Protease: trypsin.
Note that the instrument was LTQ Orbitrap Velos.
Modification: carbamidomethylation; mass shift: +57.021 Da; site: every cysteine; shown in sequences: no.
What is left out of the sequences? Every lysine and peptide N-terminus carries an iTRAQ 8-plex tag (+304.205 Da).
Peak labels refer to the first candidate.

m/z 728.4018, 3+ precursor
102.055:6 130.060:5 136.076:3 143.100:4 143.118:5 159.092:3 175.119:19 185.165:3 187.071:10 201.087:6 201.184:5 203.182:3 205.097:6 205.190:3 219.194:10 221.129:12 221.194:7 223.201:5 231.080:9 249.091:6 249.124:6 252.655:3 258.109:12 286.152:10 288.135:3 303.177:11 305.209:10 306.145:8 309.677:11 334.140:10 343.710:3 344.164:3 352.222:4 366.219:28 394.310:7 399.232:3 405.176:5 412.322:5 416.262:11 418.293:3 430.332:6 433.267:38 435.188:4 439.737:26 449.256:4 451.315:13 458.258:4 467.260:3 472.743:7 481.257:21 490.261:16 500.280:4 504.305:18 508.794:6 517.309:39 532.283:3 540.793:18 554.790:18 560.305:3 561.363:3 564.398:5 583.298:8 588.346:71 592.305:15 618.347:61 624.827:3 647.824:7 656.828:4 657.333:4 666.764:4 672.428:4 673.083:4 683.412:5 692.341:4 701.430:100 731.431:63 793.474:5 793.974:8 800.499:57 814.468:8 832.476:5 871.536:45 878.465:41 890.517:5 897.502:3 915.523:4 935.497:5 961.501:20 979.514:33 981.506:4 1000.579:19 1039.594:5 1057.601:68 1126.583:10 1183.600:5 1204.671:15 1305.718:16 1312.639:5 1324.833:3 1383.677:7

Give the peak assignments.
175.119: y1; 303.177: y2; 416.262: y3; 517.309: y4; 588.346: y5; 701.430: y6; 800.499: y7; 871.536: y8; 1000.579: y9; 1057.601: y10; 1204.671: y11; 1305.718: y12; 433.267: b1; 504.305: b2; 618.347: b3; 731.431: b4; 878.465: b5; 979.514: b6; 1126.583: b7; 1183.600: b8; 1312.639: b9; 1383.677: b10; 286.152: y2-17; 399.232: y3-17; 500.280: y4-17; 683.412: y6-18; 1039.594: y10-18; 814.468: b5-64; 915.523: b6-64; 961.501: b6-18; 187.071: internal GE; 201.087: internal EA; 205.097: internal FG; 221.129: internal TF-28; 231.080: internal M[Oxidation]T-18; 249.091: internal M[Oxidation]T; 249.124: internal TF; 258.109: internal GEA; 288.135: internal TFG-18; 306.145: internal TFG; 334.140: internal FGE; 405.176: internal FGEA; 435.188: internal TFGE; 102.055: immonium E

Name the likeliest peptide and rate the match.
QANLM[Oxidation]TFGEAVLATIQR
Confidence: confident